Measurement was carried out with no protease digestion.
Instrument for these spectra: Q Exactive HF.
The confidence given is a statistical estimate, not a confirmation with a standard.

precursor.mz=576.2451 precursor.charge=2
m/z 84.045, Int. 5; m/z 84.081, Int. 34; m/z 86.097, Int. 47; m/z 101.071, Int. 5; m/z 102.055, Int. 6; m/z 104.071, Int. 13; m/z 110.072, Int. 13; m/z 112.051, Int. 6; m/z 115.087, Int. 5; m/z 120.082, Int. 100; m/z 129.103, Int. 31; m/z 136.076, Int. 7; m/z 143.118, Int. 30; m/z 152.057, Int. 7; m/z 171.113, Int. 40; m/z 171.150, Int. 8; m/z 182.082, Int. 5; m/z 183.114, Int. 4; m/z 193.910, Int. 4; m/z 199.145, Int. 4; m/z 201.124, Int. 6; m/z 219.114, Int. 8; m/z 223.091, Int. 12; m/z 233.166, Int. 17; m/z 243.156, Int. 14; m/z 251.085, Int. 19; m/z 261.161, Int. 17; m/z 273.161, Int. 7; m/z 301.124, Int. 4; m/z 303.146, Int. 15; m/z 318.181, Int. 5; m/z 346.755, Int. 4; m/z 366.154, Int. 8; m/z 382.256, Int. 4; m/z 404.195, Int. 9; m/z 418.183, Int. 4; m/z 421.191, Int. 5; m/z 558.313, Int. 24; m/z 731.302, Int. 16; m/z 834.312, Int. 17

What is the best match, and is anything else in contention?
VAFCPDDTHF
P(correct): 99%

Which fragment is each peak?
110.072 is H immonium; 120.082 is F immonium; 143.118 is a2; 171.113 is b2; 219.114 is int. AF; 223.091 is int. FC-CO; 251.085 is int. FC; 303.146 is y2; 318.181 is b3; 366.154 is y6(2+); 404.195 is y3; 421.191 is b4; 731.302 is y6; 834.312 is y7

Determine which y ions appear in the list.
y2, y3, y6 and y7.